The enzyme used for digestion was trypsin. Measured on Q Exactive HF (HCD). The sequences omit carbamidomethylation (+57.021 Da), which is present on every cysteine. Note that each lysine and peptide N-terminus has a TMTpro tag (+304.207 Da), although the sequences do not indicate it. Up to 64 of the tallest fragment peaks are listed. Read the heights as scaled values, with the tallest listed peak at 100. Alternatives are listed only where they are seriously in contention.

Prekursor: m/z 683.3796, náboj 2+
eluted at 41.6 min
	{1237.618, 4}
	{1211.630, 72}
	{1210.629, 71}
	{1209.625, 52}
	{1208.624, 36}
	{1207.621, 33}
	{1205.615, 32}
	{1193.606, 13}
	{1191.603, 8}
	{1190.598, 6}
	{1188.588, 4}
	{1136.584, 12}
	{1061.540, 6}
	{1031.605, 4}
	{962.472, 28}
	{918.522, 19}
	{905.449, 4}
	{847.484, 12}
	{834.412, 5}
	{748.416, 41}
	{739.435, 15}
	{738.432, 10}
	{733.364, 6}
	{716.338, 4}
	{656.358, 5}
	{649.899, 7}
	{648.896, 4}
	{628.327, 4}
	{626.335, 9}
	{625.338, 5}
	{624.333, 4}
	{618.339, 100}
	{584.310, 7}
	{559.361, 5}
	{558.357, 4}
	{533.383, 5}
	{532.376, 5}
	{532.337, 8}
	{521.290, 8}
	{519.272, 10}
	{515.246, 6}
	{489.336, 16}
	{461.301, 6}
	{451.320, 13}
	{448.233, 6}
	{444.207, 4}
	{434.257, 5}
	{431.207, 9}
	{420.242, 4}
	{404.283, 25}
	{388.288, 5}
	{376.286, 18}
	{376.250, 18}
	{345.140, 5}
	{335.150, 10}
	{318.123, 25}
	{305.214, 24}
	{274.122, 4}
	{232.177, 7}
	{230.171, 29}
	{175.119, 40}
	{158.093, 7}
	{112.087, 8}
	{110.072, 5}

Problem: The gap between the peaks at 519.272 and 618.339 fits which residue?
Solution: The observed gap, 99.067, agrees with the residue mass of valine (V), 99.068.

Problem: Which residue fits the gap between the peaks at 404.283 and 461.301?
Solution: They sit 57.018 apart, and that matches glycine (G) (residue mass 57.021).

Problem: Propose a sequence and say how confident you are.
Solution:
1. VGATDVAICR (0.99)

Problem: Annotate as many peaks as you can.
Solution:
- 175.119: y1
- 335.150: y2
- 448.233: y3
- 519.272: y4
- 618.339: y5
- 733.364: y6
- 834.412: y7
- 905.449: y8
- 962.472: y9
- 404.283: b1
- 461.301: b2
- 532.337: b3
- 748.416: b5
- 847.484: b6
- 918.522: b7
- 1031.605: b8
- 158.093: y1-17
- 318.123: y2-17
- 431.207: y3-17
- 716.338: y6-17
- 376.286: a1
- 345.140: int. GATD
- 112.087: imm. R-17
- 305.214: cleaved tag

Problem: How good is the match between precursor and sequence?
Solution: The calculated m/z is 683.3776, so the error is +2.9 ppm.

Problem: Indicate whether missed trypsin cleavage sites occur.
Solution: Zero.